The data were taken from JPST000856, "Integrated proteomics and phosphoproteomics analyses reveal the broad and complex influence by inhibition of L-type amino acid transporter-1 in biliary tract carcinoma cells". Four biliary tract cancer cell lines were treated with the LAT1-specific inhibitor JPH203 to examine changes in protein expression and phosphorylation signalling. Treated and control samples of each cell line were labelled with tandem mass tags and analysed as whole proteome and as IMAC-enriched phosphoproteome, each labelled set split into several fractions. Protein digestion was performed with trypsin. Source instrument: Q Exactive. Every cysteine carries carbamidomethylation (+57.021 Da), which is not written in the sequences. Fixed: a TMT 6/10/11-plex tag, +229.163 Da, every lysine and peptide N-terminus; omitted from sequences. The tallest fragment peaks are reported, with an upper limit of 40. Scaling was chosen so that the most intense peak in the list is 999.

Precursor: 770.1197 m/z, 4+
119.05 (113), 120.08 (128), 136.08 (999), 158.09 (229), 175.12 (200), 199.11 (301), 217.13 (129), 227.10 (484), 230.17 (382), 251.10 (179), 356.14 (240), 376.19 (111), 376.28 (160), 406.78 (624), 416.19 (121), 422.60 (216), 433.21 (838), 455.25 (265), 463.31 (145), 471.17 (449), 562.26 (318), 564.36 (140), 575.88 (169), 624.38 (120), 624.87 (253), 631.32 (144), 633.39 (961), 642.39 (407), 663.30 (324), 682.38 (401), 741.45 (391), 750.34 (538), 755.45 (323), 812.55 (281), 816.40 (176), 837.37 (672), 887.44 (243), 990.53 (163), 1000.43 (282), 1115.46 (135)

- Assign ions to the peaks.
  175.12 y1+ +R, 376.19 y4+ +SGG, 433.21 y5+ +G, 562.26 y6+ +E, 663.30 y7+ +T, 750.34 y8+ +S, 837.37 y9+ +S, 1000.43 y10+ +Y, 1115.46 y11+ +D, 682.38 b7++, 455.25 b7+++, 158.09 y1-NH3+, 416.19 y5-NH3+, 812.55 b3-H3PO4+, 406.78 b3-H3PO4++, 575.88 b6-H3PO4++, 633.39 b7-H3PO4++, 755.45 b9-H3PO4++, 990.53 b13-H3PO4++, 199.11 int. PE-CO, 227.10 int. PE, 251.10 int. YS, 356.14 int. PEE, 471.17 int. PEED, 120.08 immonium F, 136.08 immonium Y, 230.17 cleaved tag

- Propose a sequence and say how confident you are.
  RKS[Phospho]PLQDPFPEEDYSSTEGSGGR - high

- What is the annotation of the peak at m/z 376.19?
  m/z 376.19 represents y4+, namely the last 4 residues (SGGR), charge 1+.

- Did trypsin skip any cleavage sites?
  Yes; the enzyme missed 2, after R1 and K2.